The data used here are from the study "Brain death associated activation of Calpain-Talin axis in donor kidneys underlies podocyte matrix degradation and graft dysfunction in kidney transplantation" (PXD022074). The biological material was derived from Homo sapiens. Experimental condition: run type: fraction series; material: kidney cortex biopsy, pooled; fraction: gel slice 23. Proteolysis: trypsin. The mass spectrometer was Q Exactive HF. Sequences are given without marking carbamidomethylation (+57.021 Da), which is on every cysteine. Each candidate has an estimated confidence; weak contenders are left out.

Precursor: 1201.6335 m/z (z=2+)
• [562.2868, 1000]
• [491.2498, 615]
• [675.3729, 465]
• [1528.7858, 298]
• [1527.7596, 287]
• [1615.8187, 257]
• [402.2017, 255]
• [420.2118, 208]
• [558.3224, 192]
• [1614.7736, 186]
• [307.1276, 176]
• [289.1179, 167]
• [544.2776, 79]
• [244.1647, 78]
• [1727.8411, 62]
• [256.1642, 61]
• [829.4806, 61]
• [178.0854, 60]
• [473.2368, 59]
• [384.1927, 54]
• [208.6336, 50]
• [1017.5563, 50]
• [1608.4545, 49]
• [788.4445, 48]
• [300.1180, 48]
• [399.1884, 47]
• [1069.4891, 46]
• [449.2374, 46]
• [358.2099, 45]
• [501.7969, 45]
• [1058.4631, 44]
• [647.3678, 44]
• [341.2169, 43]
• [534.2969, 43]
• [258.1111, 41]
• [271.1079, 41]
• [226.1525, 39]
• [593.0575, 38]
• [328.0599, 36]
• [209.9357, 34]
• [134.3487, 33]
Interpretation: [Acetyl]-YTIAALLSPYSYSTTAVVTNPK, high
Mods: acetylation on the N-terminus; Calculated monoisotopic mass: 2401.2417 Da; Matched intensity: 76%; Cleavages seen: 12 of 21; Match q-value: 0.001; Source protein: Transthyretin (TTR, P02766); Position in protein: 125-146; Organism: Homo sapiens; Neutral mass: 2401.252 Da
Fragment annotation:
244.1647,y2+
358.2099,y3+
558.3224,y5+
829.4806,y8+
1017.5563,y10+
1527.7596,y14+
1614.7736,y15+
307.1276,b2+
420.2118,b3+
491.2498,b4+
562.2868,b5+
675.3729,b6+
788.4445,b7+
226.1525,y2-H2O+
289.1179,b2-H2O+
402.2017,b3-H2O+
473.2368,b4-H2O+
544.2776,b5-H2O+
1727.8411,b16-H2O+
178.0854,a1+
256.1642,int. IAA